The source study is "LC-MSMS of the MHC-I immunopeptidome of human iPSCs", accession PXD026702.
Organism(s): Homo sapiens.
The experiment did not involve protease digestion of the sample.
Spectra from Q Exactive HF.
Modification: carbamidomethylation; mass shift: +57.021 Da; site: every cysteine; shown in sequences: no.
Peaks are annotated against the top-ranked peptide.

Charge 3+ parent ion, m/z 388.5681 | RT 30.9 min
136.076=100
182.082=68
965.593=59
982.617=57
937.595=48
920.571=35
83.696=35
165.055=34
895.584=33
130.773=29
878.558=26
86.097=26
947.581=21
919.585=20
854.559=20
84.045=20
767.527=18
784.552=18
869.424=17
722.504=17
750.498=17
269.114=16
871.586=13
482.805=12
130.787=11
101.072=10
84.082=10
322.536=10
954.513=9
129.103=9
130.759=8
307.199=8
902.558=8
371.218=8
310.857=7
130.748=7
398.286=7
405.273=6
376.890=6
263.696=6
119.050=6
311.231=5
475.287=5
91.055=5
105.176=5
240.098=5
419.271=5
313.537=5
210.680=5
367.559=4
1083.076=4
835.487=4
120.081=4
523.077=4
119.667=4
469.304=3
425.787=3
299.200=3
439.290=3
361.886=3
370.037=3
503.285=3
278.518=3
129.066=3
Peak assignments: y1+ +Y (182.08), y2+ +S (269.11), b3+ +RKL (398.29), b4++ +K (263.70), b6+ +IQ (767.53), b7+ +Q (895.58), b8+ +S (982.62), b5-H2O++ (311.23), b6-NH3+ (750.50), b7-NH3+ (878.56), b7-H2O++ (439.29), b8-NH3+ (965.59), b8-H2O++ (482.81), Q-NH3 immonium (84.05), K-NH3 immonium (84.08), L/I immonium (86.10), Q immonium (101.07), Y immonium (136.08)
Proposed peptide: RKLKIQQSY (prob. 0.99)
PTMs: none; Formula: C52H90N16O14; Theoretical neutral mass: 1162.6822 Da; Intensity explained: 50%; Backbone bonds with an ion: 5 of 8; Species: Homo sapiens; Neutral mass: 1162.682 Da; Residues the ladder does not order: R1-L3, I5-Q6